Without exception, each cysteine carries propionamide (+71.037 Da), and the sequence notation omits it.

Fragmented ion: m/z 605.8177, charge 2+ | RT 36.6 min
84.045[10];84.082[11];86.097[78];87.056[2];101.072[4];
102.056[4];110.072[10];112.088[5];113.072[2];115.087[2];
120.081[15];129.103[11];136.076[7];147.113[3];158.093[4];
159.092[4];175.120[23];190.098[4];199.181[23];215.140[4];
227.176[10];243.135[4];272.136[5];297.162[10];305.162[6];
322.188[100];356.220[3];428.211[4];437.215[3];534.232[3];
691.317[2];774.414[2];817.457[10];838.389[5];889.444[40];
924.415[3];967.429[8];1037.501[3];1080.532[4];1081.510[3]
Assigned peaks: 175.120 is y1, 322.188 is y2, 437.215 is y3, 297.162 is y4++, 428.211 is y6++, 227.176 is b2, 356.220 is b3, 774.414 is b6, 889.444 is b7, 158.093 is y1-NH3, 305.162 is y2-NH3, 691.317 is y5-NH3, 838.389 is y6-NH3, 967.429 is y7-NH3, 199.181 is a2, 215.140 is internal LE-CO, 243.135 is internal LE, 272.136 is internal DR, 534.232 is internal FDRD, 84.045 is immonium E-H2O, 86.097 is immonium L/I, 102.056 is immonium E, 112.088 is immonium R-NH3, 120.081 is immonium F
Hits:
1) ILEFDRDFR, probability 0.99
PTMs: none
Theoretical neutral mass: 1209.6142 Da
Precursor mass error: +5.5 ppm
Share of listed intensity explained: 82%
Bond coverage: 6 of 8
Protein: Unconventional myosin-Id (MYO1D, O94832)
Location: 496-504
Neutral mass: 1209.621 Da
Residues the ladder does not order: F4-D5

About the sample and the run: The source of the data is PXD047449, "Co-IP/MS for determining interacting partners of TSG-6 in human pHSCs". Species of origin: Homo sapiens. Sample details: material: primary hepatic stellate cells; treatment: vehicle (PBS); time: 1 h; extract: anti-His tag co-immunoprecipitation. Proteins were cut into peptides with trypsin. Which instrument and fragmentation? Orbitrap Fusion and HCD.